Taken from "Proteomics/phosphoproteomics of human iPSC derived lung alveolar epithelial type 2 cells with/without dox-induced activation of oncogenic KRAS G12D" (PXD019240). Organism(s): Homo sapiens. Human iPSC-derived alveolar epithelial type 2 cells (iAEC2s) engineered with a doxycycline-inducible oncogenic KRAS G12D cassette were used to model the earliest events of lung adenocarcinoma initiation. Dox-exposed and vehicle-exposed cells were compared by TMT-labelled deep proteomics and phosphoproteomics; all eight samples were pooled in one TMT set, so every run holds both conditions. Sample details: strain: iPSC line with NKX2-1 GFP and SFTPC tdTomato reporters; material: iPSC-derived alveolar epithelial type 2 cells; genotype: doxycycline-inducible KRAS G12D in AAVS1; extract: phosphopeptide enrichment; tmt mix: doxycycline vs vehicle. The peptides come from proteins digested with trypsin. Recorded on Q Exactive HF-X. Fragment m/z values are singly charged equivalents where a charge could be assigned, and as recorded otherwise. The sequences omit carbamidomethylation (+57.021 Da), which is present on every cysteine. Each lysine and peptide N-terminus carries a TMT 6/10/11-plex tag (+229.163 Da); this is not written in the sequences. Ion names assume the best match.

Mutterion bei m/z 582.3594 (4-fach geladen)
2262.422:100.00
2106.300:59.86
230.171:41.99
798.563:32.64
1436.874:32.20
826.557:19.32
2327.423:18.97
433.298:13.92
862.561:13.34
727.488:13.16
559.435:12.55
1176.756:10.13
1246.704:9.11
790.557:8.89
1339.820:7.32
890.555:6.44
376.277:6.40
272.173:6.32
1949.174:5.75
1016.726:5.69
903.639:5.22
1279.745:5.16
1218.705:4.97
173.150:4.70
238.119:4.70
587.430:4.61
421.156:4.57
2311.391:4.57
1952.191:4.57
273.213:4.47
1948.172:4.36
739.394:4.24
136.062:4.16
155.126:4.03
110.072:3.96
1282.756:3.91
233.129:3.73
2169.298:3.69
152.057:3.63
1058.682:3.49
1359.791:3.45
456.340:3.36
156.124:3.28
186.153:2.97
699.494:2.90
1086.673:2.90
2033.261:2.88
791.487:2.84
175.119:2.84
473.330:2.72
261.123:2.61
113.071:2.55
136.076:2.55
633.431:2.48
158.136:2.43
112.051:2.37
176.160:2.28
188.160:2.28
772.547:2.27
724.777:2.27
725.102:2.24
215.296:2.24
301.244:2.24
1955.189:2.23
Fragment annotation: [(376.277, "y1+ +K"), (433.298, "y2+ +G"), (790.557, "y3+ +K"), (903.639, "y4+ +I"), (1016.726, "y5+ +I"), (1176.756, "y6+ +C"), (1339.820, "y7+ +Y"), (1436.874, "y8+ +P"), (587.430, "b1+ +K"), (791.487, "b3+ +M[Oxidation]G"), (890.555, "b4+ +V"), (772.547, "y3-H2O+"), (727.488, "b3-CH4SO+"), (826.557, "b4-CH4SO+"), (1086.673, "b6-CH4SO+"), (1246.704, "b7-CH4SO+"), (1359.791, "b8-CH4SO+"), (559.435, "a1+"), (862.561, "a4+"), (421.156, "int PYC"), (136.076, "imm. Y"), (230.171, "cleaved tag")]
Shortlist: {"KM[Oxidation]GVPYCIIKGK": "99%"}
Modified residues: oxidation on M2; Chemical formula: C95[13C]16H188N20[15N]4O24S2; Precursor error: -0.1 ppm; Cleavages seen: 10 of 11; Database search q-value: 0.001; Protein: Large ribosomal subunit protein eL8 (RPL7A, P62424); Measured neutral mass: 2325.408 Da; Stretches of unproven order: M2-G3